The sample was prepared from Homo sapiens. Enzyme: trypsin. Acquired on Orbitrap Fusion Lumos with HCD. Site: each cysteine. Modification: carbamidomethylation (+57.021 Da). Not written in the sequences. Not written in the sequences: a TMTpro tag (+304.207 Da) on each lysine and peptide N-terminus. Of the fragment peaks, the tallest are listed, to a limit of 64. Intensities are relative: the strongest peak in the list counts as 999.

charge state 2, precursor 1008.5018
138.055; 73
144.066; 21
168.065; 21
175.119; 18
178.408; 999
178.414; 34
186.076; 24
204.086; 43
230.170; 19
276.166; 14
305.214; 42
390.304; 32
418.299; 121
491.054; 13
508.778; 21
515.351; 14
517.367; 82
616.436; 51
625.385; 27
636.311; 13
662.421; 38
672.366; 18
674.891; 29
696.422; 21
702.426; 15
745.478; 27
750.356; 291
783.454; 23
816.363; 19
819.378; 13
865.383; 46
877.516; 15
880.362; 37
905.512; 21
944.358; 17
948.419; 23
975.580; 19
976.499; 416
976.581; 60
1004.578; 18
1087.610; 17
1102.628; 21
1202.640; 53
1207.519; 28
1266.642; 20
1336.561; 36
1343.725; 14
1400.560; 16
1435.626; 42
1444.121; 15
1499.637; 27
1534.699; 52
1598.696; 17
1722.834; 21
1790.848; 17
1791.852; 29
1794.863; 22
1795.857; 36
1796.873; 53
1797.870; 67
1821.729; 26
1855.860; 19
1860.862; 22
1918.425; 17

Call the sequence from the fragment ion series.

Neutral mass 2014.989 Da (precursor m/z 1008.5018, 2+).

y-ion series, C-terminus onward, starting at 19.018 (water plus a proton):
y1 175.119: +156.101 = R
y2 276.166: +101.047 = T
y? 636.311: +360.145 = a gap, not read here
y? 750.356: +114.045 = N
y? 865.383: +115.027 = a mass that would fit D
y? 1400.560: +535.177 = a gap, not read here
y? 1499.637: +99.077 = V
y? 1598.696: +99.059 = V
Subtracting the last y ion from MH+: 417.30 = L/I with the terminal +304.21

Start at 1.007 (a proton) and follow the b series from the N-terminus:
b1 418.299: +417.292 = L/I with the terminal +304.21
b2 517.367: +99.068 = V
b3 616.436: +99.069 = V
b4 745.478: +129.042 = E
b5 905.512: +160.034 = C(+57.02)
b6 1004.578: +99.066 = V
b8 1266.642: +262.064 = possibly D + M(+15.99), or M + M (order not shown)

Joining the ladders at b 1004.578 and y 865.383: 147.04 = M(+15.99)

Together the steps give LVVECVM[Oxidation][115.027]N[360.145]TR, with each open stretch written as its mass. I and L are not distinguished.

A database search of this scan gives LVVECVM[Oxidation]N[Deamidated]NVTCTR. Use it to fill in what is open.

- N[Deamidated]: calculated 115.027, observed 115.027
- VTC[Carbamidomethyl]: calculated 360.147, observed 360.145
The whole peptide comes to 2014.981 Da, against 2014.989 measured.

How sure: very strong, 99%
Identified fragments: y1 = 175.119 | y2 = 276.166 | y5 = 636.311 | y6 = 750.356 | y7 = 865.383 | y11 = 1400.560 | y12 = 1499.637 | y13 = 1598.696 | b1 = 418.299 | b2 = 517.367 | b3 = 616.436 | b4 = 745.478 | b5 = 905.512 | b6 = 1004.578 | b8 = 1266.642 | y8-64 = 948.419 | y10-64 = 1207.519 | y11-64 = 1336.561 | y12-64 = 1435.626 | y13-64 = 1534.699 | b7-64 = 1087.610 | b8-64 = 1202.640 | a1 = 390.304 | a5 = 877.516 | a6 = 976.581 | precursor-64^2 = 976.499 | whole tag = 305.214